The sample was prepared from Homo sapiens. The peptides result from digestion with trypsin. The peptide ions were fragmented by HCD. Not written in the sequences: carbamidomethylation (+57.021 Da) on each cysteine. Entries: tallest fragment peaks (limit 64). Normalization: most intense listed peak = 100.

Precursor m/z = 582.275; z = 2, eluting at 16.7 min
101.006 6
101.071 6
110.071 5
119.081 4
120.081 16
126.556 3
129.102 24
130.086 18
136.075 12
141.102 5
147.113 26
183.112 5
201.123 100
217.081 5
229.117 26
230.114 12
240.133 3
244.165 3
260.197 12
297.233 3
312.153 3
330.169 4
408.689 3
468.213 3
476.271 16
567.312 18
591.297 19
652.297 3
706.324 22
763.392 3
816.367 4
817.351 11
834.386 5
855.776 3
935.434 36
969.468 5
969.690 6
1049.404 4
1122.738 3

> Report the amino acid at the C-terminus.
K = lysine.

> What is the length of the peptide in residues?
10 amino acid residues.

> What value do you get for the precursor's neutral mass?
The neutral mass is 1162.535 Da, from (m/z − 1.00728) × 2.

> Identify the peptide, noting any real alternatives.
- DITQDN(+0.98)SELK (prob. 99%)

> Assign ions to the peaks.
a2+ 201.123
y8+ 935.434
b2+ 229.117
y1+ 147.113
y1-H2O+ 129.102
y6+ 706.324
y5+ 591.297
y1-NH3+ 130.086
y4+ 476.271
y2+ 260.197
TQ internal 230.114
y7-NH3+ 817.351
immonium Q 101.071
y7+ 834.386
SE internal 217.081
y7-H2O+ 816.367
b3+ 330.169
y8++ 468.213
b3-H2O+ 312.153
y7-H2O++ 408.689

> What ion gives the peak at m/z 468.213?
The ion y8++ accounts for m/z 468.213: the last 8 residues (TQDNSELK), charge 2+.

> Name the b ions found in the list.
b2 and b3.

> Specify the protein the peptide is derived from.
Transmembrane anterior posterior transformation protein 1 homolog (TAPT1, Q6NXT6), residues 536 to 545.

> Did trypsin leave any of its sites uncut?
Count: 0.